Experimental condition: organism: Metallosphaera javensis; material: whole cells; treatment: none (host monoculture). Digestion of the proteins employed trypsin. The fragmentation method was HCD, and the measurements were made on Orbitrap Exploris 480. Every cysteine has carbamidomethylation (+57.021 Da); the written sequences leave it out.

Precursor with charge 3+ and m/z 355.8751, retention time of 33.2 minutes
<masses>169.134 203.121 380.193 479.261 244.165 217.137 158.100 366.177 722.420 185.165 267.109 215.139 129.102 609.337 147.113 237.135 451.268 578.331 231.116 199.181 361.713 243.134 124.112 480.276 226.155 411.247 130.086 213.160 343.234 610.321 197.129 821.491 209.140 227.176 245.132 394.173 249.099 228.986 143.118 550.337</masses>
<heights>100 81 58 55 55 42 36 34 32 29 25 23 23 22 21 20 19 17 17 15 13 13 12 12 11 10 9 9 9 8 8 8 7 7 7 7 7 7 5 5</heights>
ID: LMVLEHVPK
Confidence: firm, 99%
Modified residues: none | Formula: C49H84N12O12S | Calculated monoisotopic mass: 1064.6052 Da | Mass error: -1.7 ppm | Backbone bonds with an ion: 6 of 8 | Precursor neutral mass: 1064.603 Da
Interpreted peaks: 147.113 (y1 +K), 244.165 (y2 +P), 343.234 (y3 +V), 609.337 (y5 +EH), 722.420 (y6 +L), 361.713 (y6^2), 821.491 (y7 +V), 411.247 (y7^2), 245.132 (b2 +LM), 129.102 (y1-H2O), 130.086 (y1-NH3), 226.155 (y2-H2O), 217.137 (a2), 366.177 (int EHV), 380.193 (int LEH), 479.261 (int VLEH)